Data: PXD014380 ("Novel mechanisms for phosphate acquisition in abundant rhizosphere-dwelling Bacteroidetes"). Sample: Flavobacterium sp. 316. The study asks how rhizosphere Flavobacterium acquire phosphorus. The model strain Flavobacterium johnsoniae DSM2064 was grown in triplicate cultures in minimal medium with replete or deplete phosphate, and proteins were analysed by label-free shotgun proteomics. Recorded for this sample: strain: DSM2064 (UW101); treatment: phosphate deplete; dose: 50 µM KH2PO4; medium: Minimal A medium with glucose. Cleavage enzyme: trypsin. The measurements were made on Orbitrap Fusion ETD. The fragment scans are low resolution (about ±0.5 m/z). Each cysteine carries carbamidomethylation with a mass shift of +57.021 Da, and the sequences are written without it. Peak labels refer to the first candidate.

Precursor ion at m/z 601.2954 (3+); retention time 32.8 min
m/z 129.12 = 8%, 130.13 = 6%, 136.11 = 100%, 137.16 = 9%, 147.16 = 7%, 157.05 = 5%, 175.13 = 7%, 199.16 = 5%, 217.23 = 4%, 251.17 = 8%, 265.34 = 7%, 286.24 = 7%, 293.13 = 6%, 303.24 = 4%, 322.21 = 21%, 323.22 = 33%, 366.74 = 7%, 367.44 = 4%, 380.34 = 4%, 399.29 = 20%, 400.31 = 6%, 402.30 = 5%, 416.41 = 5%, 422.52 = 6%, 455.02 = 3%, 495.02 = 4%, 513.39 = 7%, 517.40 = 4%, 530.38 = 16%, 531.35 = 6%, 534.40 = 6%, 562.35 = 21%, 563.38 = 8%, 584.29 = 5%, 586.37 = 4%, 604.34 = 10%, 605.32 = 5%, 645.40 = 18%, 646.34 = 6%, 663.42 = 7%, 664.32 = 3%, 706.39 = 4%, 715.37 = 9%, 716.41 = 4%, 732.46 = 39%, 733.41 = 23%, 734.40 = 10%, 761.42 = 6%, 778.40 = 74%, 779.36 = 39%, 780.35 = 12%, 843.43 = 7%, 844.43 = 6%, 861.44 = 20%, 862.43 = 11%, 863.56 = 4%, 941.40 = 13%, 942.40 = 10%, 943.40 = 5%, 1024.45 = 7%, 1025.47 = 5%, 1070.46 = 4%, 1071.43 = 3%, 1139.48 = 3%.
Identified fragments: no ion series assigned
Top candidate: no peptide assigned